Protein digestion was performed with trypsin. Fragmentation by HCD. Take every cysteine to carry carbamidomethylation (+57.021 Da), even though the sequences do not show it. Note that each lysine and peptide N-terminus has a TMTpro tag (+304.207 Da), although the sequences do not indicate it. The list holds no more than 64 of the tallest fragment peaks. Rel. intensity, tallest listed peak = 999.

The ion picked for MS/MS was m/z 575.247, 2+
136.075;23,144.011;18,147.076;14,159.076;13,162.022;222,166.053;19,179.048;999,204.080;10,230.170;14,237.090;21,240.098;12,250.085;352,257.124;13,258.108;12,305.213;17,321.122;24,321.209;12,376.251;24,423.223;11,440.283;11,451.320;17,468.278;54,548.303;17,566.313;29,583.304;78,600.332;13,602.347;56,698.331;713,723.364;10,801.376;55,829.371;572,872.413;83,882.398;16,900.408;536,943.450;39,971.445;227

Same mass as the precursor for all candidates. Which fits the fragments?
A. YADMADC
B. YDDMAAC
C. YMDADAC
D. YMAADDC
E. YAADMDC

Answer: B, YDDMAAC.

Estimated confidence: very high
Fragment assignments: 179.048 is y1, 698.331 is b3, 829.371 is b4, 900.408 is b5, 250.085 is y2, 971.445 is b6, 872.413 is a5, 583.304 is b2, 801.376 is a4, 468.278 is b1, 943.450 is a6, 321.122 is y3, 136.075 is immonium Y, 305.213 is whole tag, 882.398 is b5-H2O, 440.283 is a1